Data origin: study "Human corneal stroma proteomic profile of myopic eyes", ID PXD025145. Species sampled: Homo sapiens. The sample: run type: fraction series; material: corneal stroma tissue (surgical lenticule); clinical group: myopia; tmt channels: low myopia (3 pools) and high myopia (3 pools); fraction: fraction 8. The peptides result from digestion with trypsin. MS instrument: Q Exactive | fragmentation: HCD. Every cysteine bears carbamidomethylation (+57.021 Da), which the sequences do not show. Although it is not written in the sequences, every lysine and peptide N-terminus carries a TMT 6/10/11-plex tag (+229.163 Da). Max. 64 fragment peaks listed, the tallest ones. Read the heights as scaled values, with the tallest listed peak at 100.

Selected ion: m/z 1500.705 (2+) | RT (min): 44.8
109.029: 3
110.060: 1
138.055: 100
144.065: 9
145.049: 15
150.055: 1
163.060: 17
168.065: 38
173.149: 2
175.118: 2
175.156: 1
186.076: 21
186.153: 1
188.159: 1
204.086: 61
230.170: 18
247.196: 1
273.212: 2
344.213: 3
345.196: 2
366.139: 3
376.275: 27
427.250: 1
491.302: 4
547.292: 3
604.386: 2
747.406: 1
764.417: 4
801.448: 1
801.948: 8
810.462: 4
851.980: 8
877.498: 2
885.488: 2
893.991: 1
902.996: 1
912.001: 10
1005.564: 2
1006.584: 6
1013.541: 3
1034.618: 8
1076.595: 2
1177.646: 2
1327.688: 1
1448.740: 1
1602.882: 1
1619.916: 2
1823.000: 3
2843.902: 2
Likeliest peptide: N[+1378.4757]VTAQICIDK as its M+2 isotope, 90%
Matched intensity: 77%
Protein match: Collagen alpha-1(VI) chain (COL6A1, P12109)
Stretches of unproven order: none
Explained peaks: oxonium HexNAc fragment (138.06), oxonium HexNAc fragment (144.07), oxonium HexNAc-2H2O (168.07), oxonium HexNAc-H2O (186.08), oxonium HexNAc (204.09), tag ion (230.17), b1 (344.21), oxonium HexHexNAc (366.14), y1 (376.28), y2 (491.30), y3 (604.39), y4 (764.42), Y0++ (810.46), y5 (877.50), Y1++ (912.00), y6 (1005.56), Y2++ (1013.54), y7 (1076.60), y8 (1177.65), Y0 (1619.92), Y1 (1823.00)